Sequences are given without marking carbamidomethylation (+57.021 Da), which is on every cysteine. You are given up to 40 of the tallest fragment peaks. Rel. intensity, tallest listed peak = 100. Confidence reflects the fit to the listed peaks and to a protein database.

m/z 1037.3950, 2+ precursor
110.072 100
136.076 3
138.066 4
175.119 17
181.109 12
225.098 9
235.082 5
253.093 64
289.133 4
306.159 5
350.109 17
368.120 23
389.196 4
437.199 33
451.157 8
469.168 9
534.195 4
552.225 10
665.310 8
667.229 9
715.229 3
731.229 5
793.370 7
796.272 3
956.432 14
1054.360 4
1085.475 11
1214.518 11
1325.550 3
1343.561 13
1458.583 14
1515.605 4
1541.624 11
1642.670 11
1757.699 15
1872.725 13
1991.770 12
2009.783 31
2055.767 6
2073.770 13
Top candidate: HDDTM[Oxidation]DEEEYQLDMMR [firm, 99%]
Modifications: oxidation on M5
Chemical formula: C82H124N22O35S3
Mass error: -0.3 ppm
Matched intensity: 86%
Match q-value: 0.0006
Protein match: Eukaryotic translation initiation factor 3 subunit H (LOC126911027, A0A2H1UZY3)
Neutral mass: 2072.775 Da
Labelled peaks: [(110.07, "imm H"), (253.09, "b2+"), (437.20, "y3+"), (368.12, "b3+"), (175.12, "y1+"), (350.11, "b3-H2O+"), (1757.70, "y14-CH4SO+"), (956.43, "y7+"), (1458.58, "y11+"), (1872.73, "y15-CH4SO+"), (1343.56, "y10+"), (2073.77, "parent+"), (1214.52, "y9+"), (1085.48, "y8+"), (1642.67, "y13-CH4SO+"), (1541.62, "y12-CH4SO+"), (552.23, "y4+"), (225.10, "a2+"), (469.17, "b4+"), (667.23, "b6-CH4SO+"), (451.16, "b4-H2O+"), (665.31, "y5+"), (793.37, "y6+"), (235.08, "b2-H2O+"), (306.16, "y2+"), (731.23, "b6+"), (1054.36, "b9-CH4SO+"), (289.13, "y2-NH3+"), (136.08, "imm Y"), (796.27, "b7-CH4SO+"), (1325.55, "y10-H2O+")]

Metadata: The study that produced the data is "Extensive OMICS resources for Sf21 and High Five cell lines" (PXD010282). Species in the dataset: Spodoptera frugiperda and Trichoplusia ni. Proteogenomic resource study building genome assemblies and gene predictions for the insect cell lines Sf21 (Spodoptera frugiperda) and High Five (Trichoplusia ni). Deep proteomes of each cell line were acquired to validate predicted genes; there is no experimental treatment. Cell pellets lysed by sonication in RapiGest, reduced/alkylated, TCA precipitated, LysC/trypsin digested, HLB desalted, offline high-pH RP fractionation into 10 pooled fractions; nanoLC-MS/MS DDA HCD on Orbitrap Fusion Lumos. Experimental condition: strain: Sf21; material: cells; extract: tryptic peptides, high pH reversed-phase prefractionated; method: MaxQuant Andromeda peak list, HCD FTMS. The peptides result from digestion with trypsin. Fragments with a clear isotope pattern were recalculated as singly charged ions.